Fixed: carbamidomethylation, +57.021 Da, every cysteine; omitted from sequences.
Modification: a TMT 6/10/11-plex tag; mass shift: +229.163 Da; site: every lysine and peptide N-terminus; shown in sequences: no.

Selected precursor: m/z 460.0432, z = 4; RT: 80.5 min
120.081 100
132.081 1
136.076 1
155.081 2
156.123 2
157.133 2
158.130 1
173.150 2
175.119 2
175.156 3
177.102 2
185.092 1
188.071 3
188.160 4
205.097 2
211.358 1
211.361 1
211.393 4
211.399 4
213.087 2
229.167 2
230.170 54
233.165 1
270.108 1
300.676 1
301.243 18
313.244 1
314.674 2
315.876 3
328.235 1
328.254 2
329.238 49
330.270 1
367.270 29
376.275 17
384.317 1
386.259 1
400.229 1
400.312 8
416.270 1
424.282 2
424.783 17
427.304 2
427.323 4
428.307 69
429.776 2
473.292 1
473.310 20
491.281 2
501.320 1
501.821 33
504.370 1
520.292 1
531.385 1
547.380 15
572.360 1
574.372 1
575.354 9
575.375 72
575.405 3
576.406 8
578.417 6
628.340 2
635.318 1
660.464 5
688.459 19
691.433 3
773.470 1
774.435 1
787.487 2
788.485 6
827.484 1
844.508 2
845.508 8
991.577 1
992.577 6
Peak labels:
imm(F): 120.081
int GP: 155.081
int FG-CO: 177.102
int PD-CO: 185.092
int FG: 205.097
int PD: 213.087
whole tag: 230.170
int GPD: 270.108
a1: 301.243
y4 3+: 315.876
b1: 329.238
y2 2+: 367.270
y1: 376.275
a2: 400.312
y3-NH3 2+: 416.270
y3 2+: 424.783
b2: 428.307
int DK: 473.292
y4 2+: 473.310
y5 2+: 501.821
a3: 547.380
y6 2+: 575.354
b3: 575.375
a4: 660.464
b4: 688.459
Suggested sequence: VVFIFGPDKK, probability 99%
Theoretical neutral mass: 1836.1482 Da; Error: -2.4 ppm; Intensity explained: 82%; Backbone bonds with an ion: 9 of 9; Protein match: Peroxiredoxin-6 (Prdx6, O08709); Location: 133-142; Species: Mus musculus; Measured neutral mass: 1836.144 Da; Stretches of unproven order: none

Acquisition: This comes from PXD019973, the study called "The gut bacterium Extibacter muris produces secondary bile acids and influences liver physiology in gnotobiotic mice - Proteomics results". Species sampled: Mus musculus. Experimental condition: material: liver. Proteins were subjected to digestion with trypsin. Spectra were acquired on Q Exactive HF.